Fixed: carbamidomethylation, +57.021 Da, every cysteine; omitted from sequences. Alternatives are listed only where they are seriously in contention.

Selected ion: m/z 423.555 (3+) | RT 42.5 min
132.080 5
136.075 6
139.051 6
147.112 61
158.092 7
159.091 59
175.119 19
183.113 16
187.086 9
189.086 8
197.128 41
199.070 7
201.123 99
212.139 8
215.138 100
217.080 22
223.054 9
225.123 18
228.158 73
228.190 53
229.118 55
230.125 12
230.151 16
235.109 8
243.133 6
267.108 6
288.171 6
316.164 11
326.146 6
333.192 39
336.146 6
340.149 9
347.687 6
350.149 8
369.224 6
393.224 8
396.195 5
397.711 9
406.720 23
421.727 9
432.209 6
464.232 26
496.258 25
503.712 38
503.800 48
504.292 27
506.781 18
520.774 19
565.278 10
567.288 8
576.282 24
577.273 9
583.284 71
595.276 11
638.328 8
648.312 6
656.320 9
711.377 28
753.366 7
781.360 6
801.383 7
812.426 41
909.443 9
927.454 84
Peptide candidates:
* VEIDTKSYWK (confidence 0.80)
* VELDTKSYWK (confidence 0.20)
Leucine and isoleucine cannot be told apart here.
Measured neutral mass: 1267.643 Da
Ion assignments, assuming the first: 215.138 EI-CO internal | 201.123 a2 | 927.454 y7 | 583.284 y4 | 147.112 y1 | 159.091 immonium W | 229.118 b2 | 812.426 y6 | 333.192 y2 | 711.377 y5 | 464.232 y7^2+ | 496.258 y3 | 576.282 y9-H2O^2+ | 406.720 y6^2+ | 217.080 DT internal | 520.774 y8^2+ | 225.123 EI-H2O internal | 230.151 TK internal | 316.164 y2-NH3 | 565.278 y4-H2O | 909.443 y7-H2O | 397.711 y6-H2O^2+ | 350.149 YW internal | 212.139 TK-H2O internal | 189.086 DT-CO internal | 199.070 DT-H2O internal | 432.209 DTKS internal | 243.133 EI internal | 136.075 immonium Y | 347.687 y5-NH3^2+

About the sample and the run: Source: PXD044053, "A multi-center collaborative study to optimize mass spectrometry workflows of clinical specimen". The specimen is from Homo sapiens. For digestion, trypsin was used. Fragmentation was carried out by HCD.